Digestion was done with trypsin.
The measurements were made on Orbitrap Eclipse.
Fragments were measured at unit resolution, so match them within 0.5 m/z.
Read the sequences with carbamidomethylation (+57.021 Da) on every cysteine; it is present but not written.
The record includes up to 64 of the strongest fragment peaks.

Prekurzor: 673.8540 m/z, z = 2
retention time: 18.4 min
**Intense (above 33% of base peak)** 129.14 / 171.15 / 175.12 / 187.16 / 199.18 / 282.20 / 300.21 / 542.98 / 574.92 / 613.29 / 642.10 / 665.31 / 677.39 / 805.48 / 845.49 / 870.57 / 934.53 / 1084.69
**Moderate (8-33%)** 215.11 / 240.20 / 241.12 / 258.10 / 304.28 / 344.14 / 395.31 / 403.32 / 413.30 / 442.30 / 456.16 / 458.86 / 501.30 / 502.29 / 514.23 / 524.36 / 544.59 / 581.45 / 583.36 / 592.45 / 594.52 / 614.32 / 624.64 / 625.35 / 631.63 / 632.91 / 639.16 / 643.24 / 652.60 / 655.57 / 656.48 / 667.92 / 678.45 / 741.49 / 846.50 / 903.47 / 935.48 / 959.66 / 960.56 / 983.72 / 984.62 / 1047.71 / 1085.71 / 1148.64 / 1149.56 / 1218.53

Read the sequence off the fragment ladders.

At charge 2+, a precursor m/z of 673.8540 gives a neutral mass of 1345.693 Da.

We read the y series from the C-terminus, starting from water plus a proton (19.018):
y1 175.12: +156.10 = R
y2 304.28: +129.16 = E
y? 677.39: +373.11 = a stretch of undetermined residues
y? 805.48: +128.09 = K/Q
y? 934.53: +129.05 = E
y? 1047.71: +113.18 = L/I
y? 1148.64: +100.93 = T
Delta mass, final y ion to intact peptide (MH+): 198.06 = a gap that could be P + T, or V + V

From the N-terminus, the b series, with one proton (1.007) as its origin:
b2 199.18: +198.17 = a gap that could be P + T, or V + V
b3 300.21: +101.03 = T
b4 413.30: +113.09 = L/I

Result: <198.17>TLE(K/Q)<373.11>ER, incomplete where a mass is shown. L is written for L/I.

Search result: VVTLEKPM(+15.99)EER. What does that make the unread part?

198.17 Da is VV, whose residues add up to 198.137.
373.11 Da is PM(+15.99)E, whose residues add up to 373.131.
Calculated mass 1345.691 Da; observed 1345.693 Da.

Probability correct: 0.99
Interpreted peaks:
171.15  a2+
175.12  y1+
199.18  b2+
282.20  b3-H2O+
300.21  b3+
304.28  y2+
395.31  b4-H2O+
403.32  y6++
413.30  b4+
524.36  y8++ or b5-H2O+
574.92  y9++
624.64  y10++
665.31  prec-H2O++
677.39  y5+
678.45  y5+ iso1
805.48  y6+
934.53  y7+
935.48  y7+ iso1
1047.71  y8+
1148.64  y9+
1149.56  y9+ iso1